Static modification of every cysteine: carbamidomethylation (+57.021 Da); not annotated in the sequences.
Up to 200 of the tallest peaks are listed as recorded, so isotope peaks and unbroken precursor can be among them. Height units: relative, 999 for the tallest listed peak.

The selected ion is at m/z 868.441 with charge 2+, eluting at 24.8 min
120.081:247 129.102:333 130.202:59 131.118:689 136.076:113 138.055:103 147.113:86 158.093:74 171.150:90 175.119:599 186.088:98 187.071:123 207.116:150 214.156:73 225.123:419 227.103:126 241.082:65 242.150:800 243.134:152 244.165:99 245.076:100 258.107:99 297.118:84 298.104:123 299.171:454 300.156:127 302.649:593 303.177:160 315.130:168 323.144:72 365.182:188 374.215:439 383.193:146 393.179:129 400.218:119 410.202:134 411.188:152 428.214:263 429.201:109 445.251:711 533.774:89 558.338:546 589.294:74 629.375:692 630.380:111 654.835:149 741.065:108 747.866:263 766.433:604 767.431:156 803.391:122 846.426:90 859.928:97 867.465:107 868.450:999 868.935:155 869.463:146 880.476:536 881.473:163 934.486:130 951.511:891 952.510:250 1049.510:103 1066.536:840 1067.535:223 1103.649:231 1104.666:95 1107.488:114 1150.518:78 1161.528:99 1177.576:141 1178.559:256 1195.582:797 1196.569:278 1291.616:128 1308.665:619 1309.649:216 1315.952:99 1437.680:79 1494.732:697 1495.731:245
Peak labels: 951.511 y9, 1066.536 y10, 242.150 b2, 1195.582 y11, 445.251 y4, 1494.732 y14, 629.375 y6, 1308.665 y12, 766.433 y7, 175.119 y1, 558.338 y5, 880.476 y8, 299.171 b3, 374.215 y3, 225.123 b2-NH3, 428.214 b4, 747.866 y14++, 952.510 y9 iso1, 1495.731 y14 iso1, 1067.535 y10 iso1, 315.130 QGE internal, 881.473 y8 iso1, 303.177 y2, 767.431 y7 iso1, 411.188 b4-NH3, 243.134 EL internal, 654.835 y12++, 1177.576 y11-H2O, 410.202 b4-H2O, 934.486 y9-NH3, 1291.616 b12, 300.156 GEL internal, 187.071 GE internal, 803.391 y15-NH3++, 400.218 a4, 630.380 y6 iso1, 429.201 GELE internal, 1049.510 y10-NH3, 245.076 ED internal, 1161.528 b11-NH3, 186.088 QG internal, 859.928 precursor-NH3++, 533.774 y10++, 297.118 QGE-H2O internal, 158.093 y1-NH3, 589.294 y11-H2O++, 214.156 a2, 323.144 ANH internal
Best hit: LQGELEDANHALAAQR
ID confidence: confident
Modifications: none; Calculated monoisotopic mass: 1734.8649 Da; Matched intensity: 69%; Bond coverage: 14 of 15; Observed mass: 1734.867 Da; Residues whose order the peaks leave open: L1-Q2

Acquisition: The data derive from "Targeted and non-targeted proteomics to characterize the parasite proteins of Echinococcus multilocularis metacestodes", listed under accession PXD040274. The specimen is from Echinococcus multilocularis. The study characterises the proteome of in vitro grown Echinococcus multilocularis metacestodes, comparing vesicle tissue, vesicle fluid and conditioned culture medium, plus vesicle fluid from infected mice, and uses targeted proteomics to follow uptake of HA-tagged antigen B subunits. Vesicle tissue lysed in 8 M urea, reduced, alkylated, short SDS-PAGE, lane cut into five slices, in-gel trypsin digestion; nanoLC C18 40-min gradient on Q Exactive, data-dependent top-10 label-free acquisition. Enzymatic digestion was performed using trypsin. The fragmentation method was HCD.